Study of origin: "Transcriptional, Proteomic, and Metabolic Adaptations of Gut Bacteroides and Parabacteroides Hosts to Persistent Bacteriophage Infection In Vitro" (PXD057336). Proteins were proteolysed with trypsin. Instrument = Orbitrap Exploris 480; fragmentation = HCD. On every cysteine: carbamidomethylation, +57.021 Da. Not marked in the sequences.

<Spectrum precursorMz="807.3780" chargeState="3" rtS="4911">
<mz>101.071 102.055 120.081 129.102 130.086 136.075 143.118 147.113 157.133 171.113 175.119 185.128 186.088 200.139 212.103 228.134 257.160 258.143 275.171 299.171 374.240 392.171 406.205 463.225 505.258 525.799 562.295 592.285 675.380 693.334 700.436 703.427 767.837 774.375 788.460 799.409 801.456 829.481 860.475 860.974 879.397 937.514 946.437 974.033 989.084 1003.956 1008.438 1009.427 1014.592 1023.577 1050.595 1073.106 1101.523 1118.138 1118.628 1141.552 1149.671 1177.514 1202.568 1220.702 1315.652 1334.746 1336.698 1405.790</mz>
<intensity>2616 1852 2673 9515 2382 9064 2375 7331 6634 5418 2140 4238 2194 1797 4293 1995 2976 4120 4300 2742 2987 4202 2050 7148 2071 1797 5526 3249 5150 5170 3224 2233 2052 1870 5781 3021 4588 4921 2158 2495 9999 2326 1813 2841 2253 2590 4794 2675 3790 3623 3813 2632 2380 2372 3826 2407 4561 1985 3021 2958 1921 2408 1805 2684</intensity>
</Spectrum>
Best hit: AVLPNPQDLGENYEGETSIGCR with an M+1 precursor - 0.90
Mods: only the fixed ones
Calculated mass: 2418.1122 Da
Bonds covered: 8 of 21
Observed mass: 2419.112 Da (M+1 peak)
Fragment assignments:
mz,ion
175.12,y1
392.17,y3
505.26,y4
592.29,y5
693.33,y6
879.40,y8
1008.44,y9
171.11,b2
143.12,a2
258.14,int SIG
101.07,imm. Q
102.06,imm. E
136.08,imm. Y
Probable co-eluting peptide: AIEEPLRQIVANAGKEGAVVVQK [z=3] - y1 147.11, b2 185.13, y2 275.17, y3 374.24, y7 700.44, y8 829.48, b8 937.51, y10 1014.59, b9 1050.60, b11 1220.70, b12 1334.75